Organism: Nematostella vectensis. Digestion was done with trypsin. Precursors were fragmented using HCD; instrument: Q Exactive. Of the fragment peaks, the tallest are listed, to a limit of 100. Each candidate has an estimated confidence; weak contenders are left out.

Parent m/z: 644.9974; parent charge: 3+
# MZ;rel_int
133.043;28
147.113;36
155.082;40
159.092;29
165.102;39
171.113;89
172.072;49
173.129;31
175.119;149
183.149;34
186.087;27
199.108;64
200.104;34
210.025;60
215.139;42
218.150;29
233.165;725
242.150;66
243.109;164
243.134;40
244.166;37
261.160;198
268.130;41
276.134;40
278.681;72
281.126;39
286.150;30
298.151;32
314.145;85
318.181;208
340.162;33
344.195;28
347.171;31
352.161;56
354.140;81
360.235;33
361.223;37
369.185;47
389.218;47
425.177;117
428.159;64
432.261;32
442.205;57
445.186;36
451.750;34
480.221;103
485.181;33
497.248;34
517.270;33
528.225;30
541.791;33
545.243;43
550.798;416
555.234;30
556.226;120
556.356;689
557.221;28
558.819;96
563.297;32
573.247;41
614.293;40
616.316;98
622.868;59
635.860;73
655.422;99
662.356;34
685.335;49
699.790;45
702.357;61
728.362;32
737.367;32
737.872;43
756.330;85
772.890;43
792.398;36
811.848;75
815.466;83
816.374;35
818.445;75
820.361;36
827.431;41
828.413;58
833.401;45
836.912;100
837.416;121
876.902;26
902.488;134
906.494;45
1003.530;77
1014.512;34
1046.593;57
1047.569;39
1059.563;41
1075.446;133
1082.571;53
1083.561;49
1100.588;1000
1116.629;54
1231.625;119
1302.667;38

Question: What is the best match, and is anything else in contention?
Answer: FLGAAGNAMPTSC[+57.0215]VPVK[+57.0215]R
Match confidence: fairly high

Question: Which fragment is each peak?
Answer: {"immonium C(cam)": 133.043, "int(LG)": 171.113, "int(GN)": 172.072, "y1": 175.119, "int(NA)": 186.087, "int(PT)": 199.108, "int(GAA)": 200.104, "a2": 233.165, "int(LGA)": 242.150, "int(AGN)": 243.109, "b2": 261.160, "y4++": 278.681, "int(AAGN)": 314.145, "b3": 318.181, "y2": 360.235, "a4": 361.223, "b4": 389.218, "y7++": 451.750, "y9-H2O++": 541.791, "int(PTSC[+57.0215]V)": 545.243, "y9++": 550.798, "y4": 556.356, "b7-NH3": 614.293, "y10++": 616.316, "y5": 655.422, "b8-NH3": 685.335, "b8": 702.357, "y13-H2O++": 728.362, "y13++": 737.367, "y13++ isotope": 737.872, "y14++": 772.890, "b9-NH3": 816.374, "b9": 833.401, "y16++": 836.912, "y16++ isotope": 837.416, "y7": 902.488, "y8": 1003.530, "y9-H2O": 1082.571, "y9-NH3": 1083.561, "y9": 1100.588, "y10": 1231.625, "y11": 1302.667}

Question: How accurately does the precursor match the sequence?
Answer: Against the calculated m/z of 644.9976, the error is -0.3 ppm.

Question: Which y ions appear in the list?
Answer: y1, y2, y4, y5, y7, y8, y9, y10, y11, y13, y14 and y16.